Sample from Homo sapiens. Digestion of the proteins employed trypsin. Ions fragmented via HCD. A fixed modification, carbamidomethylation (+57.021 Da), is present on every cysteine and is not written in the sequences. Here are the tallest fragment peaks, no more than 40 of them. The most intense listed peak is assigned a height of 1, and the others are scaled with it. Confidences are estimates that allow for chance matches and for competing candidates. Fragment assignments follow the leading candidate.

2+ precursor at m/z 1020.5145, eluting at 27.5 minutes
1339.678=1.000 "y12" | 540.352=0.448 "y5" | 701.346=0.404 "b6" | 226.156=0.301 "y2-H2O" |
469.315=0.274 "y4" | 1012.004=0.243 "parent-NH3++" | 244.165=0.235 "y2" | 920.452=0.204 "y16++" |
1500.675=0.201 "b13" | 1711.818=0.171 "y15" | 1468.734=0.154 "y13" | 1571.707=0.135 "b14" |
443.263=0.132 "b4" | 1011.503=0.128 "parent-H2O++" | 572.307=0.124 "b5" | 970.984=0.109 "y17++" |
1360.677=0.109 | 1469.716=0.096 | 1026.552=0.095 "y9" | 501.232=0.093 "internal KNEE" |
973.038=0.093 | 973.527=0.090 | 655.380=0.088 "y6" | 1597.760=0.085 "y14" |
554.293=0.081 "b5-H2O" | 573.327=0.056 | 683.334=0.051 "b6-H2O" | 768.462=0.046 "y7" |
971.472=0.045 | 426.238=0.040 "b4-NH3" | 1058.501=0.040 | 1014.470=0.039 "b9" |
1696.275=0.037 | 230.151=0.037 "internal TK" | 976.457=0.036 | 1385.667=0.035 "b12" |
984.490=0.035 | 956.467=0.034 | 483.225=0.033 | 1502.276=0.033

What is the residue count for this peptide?
Peptide length = 18 residues.

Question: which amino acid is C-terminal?
The residue is lysine (K).

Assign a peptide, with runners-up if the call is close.
VTKNEEPSEEEIDAPKPK (prob. 0.99)

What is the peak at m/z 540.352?
The annotation at m/z 540.352 is y5, which stands for the last 5 residues (APKPK), charge 1+.

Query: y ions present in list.
y2, y4, y5, y6, y7, y9, y12, y13, y14, y15, y16 and y17.